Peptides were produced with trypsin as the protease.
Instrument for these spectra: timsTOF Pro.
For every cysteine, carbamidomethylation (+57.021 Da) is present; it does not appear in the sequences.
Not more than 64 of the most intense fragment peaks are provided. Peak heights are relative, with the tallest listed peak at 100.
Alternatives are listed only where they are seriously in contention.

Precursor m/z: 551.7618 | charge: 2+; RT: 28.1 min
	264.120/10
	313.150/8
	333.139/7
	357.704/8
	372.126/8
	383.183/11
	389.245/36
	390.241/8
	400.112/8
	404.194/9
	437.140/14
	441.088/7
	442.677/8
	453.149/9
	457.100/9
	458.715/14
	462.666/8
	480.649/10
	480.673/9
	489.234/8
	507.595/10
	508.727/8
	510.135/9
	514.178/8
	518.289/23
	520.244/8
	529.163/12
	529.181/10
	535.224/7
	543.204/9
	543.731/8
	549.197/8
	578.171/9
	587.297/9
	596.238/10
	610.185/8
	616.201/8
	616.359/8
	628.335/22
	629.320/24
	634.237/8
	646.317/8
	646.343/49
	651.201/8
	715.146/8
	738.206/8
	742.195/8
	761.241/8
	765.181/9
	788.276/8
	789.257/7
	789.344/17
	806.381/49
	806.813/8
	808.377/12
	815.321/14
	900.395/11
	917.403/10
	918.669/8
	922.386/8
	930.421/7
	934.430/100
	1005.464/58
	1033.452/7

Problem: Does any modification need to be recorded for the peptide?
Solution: None to report.

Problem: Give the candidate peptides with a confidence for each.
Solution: PAQCQETIR
Confidence: confident
Other candidates: none found

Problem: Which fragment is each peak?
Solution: 389.245 = y3 +TIR | 518.289 = y4 +E | 646.343 = y5 +Q | 934.430 = y7 +QC | 1005.464 = y8 +A | 815.321 = b7 | 628.335 = y5-H2O | 629.320 = y5-NH3 | 789.344 = y6-NH3 | 917.403 = y7-NH3 | 458.715 = y7-H2O^2

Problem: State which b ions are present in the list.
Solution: b7.

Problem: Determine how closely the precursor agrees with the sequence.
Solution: Taking 551.7691 as the calculated m/z, the error equals -13.3 ppm.

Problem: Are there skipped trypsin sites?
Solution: No site was missed.